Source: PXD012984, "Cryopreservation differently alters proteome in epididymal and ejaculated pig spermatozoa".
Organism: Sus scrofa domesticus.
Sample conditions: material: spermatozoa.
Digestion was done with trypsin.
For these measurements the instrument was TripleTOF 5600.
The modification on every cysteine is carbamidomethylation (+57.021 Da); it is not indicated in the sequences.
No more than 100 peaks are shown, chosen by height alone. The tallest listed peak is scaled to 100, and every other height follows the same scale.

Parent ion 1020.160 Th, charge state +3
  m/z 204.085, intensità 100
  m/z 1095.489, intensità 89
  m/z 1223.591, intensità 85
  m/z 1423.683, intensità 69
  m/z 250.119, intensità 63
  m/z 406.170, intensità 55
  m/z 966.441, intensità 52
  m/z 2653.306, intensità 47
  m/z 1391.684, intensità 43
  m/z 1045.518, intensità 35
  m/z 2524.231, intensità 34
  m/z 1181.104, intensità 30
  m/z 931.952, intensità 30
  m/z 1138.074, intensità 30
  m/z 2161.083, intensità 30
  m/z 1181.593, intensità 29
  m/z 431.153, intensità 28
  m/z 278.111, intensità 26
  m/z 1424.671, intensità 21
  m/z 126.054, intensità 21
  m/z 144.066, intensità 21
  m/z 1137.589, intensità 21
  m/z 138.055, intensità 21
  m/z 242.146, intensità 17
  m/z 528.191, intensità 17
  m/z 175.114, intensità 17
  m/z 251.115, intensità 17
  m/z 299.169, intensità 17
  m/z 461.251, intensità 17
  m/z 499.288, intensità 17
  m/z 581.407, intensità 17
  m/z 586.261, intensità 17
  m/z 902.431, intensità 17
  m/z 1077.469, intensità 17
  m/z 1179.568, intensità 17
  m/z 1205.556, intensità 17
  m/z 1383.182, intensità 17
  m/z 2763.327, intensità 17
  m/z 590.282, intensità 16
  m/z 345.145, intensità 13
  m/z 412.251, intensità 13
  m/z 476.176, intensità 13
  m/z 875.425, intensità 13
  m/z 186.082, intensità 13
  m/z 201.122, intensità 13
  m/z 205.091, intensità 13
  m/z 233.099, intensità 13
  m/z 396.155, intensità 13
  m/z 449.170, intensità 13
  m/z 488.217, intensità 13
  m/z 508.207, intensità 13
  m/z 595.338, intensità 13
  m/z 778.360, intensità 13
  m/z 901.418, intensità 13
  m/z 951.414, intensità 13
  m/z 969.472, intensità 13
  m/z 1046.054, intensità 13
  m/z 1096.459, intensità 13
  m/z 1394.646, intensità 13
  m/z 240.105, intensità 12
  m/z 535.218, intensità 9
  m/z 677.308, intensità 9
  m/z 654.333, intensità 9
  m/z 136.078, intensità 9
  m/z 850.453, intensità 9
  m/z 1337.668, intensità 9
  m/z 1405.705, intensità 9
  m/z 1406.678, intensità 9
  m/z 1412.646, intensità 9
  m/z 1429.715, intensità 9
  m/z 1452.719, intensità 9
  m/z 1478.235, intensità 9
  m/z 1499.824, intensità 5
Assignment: NYQEYSLANIIYYSLKESTTSEQSAR
Certainty: near certain
PTMs: none; Formula: C134H204N34O48; Theoretical neutral mass: 3057.4567 Da; From protein: ATP synthase subunit gamma (ATP5C1, A0A0B8RW24); Residues: 228-253; Precursor neutral mass: 3057.458 Da; Order not fixed by the main ion series: N1-Y2, N9-I10, S14-L15, S18-T19, Q23-R26
Explained peaks:
| m/z | ion |
|---|---|
| 461.25 | y4 |
| 590.28 | y5 |
| 677.31 | y6 |
| 778.36 | y7 |
| 966.44 | y9 |
| 1095.49 | y10 |
| 1223.59 | y11 |
| 1423.68 | y13 |
| 875.43 | y15²⁺ |
| 931.95 | y16²⁺ |
| 1045.52 | y18²⁺ |
| 2161.08 | y19 |
| 1137.59 | y20²⁺ |
| 1181.10 | y21²⁺ |
| 2524.23 | y22 |
| 2653.31 | y23 |
| 278.11 | b2 |
| 406.17 | b3 |
| 535.22 | b4 |
| 1077.47 | y10-H2O |
| 1205.56 | y11-H2O |
| 1405.71 | y13-H2O |
| 1406.68 | y13-NH3 |
| 2763.33 | y24-H2O |
| 951.41 | b8-H2O |
| 250.12 | a2 |
| 201.12 | int SL |
| 299.17 | int LAN |
| 412.25 | int LANI |
| 136.08 | imm. Y |